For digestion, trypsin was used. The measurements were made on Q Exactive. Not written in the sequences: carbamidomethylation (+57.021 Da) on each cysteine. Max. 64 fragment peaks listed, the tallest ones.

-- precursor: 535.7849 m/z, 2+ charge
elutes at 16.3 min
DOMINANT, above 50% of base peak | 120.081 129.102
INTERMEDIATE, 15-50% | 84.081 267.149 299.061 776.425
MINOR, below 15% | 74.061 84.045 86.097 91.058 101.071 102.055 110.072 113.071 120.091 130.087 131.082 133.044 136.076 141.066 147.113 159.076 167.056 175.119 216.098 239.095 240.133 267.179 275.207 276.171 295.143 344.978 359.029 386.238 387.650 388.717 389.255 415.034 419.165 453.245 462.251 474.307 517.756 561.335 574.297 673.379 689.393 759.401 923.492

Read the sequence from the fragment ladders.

The uncharged mass of the precursor at m/z 535.7849 (2+) is 1069.555 Da.

For the y series, read from the C-terminus and start from water plus a proton (19.018):
y1 147.113: +128.095 = K
y2 275.207: +128.094 = K
y4 474.307: +199.100 = a gap consistent with A + Q
y5 561.335: +87.028 = S
y6 689.393: +128.058 = Q
y7 776.425: +87.032 = S
y8 923.492: +147.067 = F
From the last y ion to the intact peptide (MH+): 147.07 = F

That gives FFSQS{199.100}KK; these steps do not settle the rest.

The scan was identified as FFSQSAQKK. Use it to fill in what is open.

AQ accounts for the 199.100 gap (calc. 199.096).
Peptide mass: 1069.556 Da (calculated).

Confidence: 0.99
Fragment annotation: 147.113 (y_1), 275.207 (y_2), 474.307 (y_4), 561.335 (y_5), 689.393 (y_6), 776.425 (y_7), 388.717 (y_7²⁺), 923.492 (y_8), 462.251 (y_8²⁺), 295.143 (b_2), 129.102 (y_1-H2O), 130.087 (y_1-NH3), 386.238 (y_3-NH3), 759.401 (y_7-NH3), 453.245 (y_8-H2O²⁺), 267.149 (a_2), 131.082 (int(SA-CO)), 141.066 (int(SA-H2O)), 159.076 (int(SA)), 216.098 (int(SQ)), 84.045 (imm(Q-NH3)), 84.081 (imm(K-NH3)), 101.071 (imm(Q)), 120.081 (imm(F))